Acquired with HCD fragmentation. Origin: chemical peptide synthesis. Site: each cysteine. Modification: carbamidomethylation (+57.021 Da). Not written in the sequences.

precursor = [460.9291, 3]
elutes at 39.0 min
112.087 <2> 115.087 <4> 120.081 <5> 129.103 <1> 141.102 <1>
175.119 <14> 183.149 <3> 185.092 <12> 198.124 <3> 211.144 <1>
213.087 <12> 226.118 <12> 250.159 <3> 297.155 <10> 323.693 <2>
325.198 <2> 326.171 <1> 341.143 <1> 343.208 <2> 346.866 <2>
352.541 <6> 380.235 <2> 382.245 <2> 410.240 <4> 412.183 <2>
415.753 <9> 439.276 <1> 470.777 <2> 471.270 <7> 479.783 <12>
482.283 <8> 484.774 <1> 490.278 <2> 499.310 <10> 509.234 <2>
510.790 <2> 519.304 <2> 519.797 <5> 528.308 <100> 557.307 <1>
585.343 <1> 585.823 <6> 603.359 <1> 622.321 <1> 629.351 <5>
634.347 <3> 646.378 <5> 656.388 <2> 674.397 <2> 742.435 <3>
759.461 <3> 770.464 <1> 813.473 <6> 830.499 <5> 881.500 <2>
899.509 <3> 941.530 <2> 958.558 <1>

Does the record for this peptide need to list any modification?
Nope.

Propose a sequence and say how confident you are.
{"LPDPQALFPARR": "firm, 99%"}

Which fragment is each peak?
y9(2+) 528.308; y1 175.119; internal PD 213.087; internal PD-CO 185.092; y8(2+) 479.783; internal PQ 226.118; internal PQA 297.155; y4 499.310; y7(2+) 415.753; y4-NH3 482.283; y8-NH3(2+) 471.270; y7-NH3 813.473; y10(2+) 585.823; y9(3+) 352.541; immonium F 120.081; y9-NH3(2+) 519.797; y5 646.378; y5-NH3 629.351; y7 830.499; internal PQAL 410.240; internal PQ-CO 198.124; y6-NH3 742.435; y4(2+) 250.159; a2 183.149; y6 759.461; y11(2+) 634.347; y5(2+) 323.693; internal DPQA 412.183; y6(2+) 380.235; y8-NH3 941.530; internal PAR 325.198; internal PDPQA 509.234; immonium R-NH3 112.087; b2 211.144; b3 326.171; internal PQALF 557.307; y8 958.558; internal DPQ 341.143; b6 622.321